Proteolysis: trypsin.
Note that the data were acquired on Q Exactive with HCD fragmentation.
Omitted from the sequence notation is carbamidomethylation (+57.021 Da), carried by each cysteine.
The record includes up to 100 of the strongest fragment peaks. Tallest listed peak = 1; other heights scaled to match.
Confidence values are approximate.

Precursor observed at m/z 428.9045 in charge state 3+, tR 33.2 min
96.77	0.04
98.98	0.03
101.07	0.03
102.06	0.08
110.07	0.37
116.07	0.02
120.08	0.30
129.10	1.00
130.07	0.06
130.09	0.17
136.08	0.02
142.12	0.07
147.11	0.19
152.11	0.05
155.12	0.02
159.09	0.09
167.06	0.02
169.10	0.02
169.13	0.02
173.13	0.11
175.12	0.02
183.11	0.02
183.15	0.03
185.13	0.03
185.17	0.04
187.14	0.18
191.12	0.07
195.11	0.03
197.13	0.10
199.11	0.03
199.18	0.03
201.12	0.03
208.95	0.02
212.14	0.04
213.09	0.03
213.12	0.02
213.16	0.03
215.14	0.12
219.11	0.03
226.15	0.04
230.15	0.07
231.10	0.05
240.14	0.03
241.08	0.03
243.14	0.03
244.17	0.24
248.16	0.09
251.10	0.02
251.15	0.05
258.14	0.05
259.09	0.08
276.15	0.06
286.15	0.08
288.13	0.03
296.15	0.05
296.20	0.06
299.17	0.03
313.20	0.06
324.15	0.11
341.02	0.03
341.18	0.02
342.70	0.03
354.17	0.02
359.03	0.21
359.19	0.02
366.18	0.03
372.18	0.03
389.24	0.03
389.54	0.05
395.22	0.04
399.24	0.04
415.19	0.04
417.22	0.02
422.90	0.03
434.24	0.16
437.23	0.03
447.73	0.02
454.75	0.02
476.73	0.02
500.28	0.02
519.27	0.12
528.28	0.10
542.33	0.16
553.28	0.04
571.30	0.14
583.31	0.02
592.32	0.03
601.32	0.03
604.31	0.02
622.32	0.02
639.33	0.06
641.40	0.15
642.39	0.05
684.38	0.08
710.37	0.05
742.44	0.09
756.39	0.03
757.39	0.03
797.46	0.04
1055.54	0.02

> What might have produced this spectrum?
{"TKEELLHWTK": 0.99}

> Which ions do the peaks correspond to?
102.06 (E immonium) | 110.07 (H immonium) | 116.07 (y2-NH3++) | 129.10 (y1-H2O) | 130.09 (y1-NH3) | 147.11 (y1) | 159.09 (W immonium) | 212.14 (b2-H2O) | 213.12 (b2-NH3) | 230.15 (b2) | 248.16 (y2) | 286.15 (y4++) | 341.18 (b3-H2O) | 342.70 (y5++) | 354.17 (int. EEL-H2O) | 359.19 (b3) | 372.18 (int. EEL) | 395.22 (y9+++) | 399.24 (y6++) | 422.90 (precursor-H2O+++) | 434.24 (y3) | 437.23 (int. LHW) | 454.75 (y7-H2O++) | 519.27 (b8++) | 528.28 (y8++) | 553.28 (y4-H2O) | 571.30 (y4) | 583.31 (b5-H2O) | 592.32 (y9++) | 601.32 (b5) | 684.38 (y5)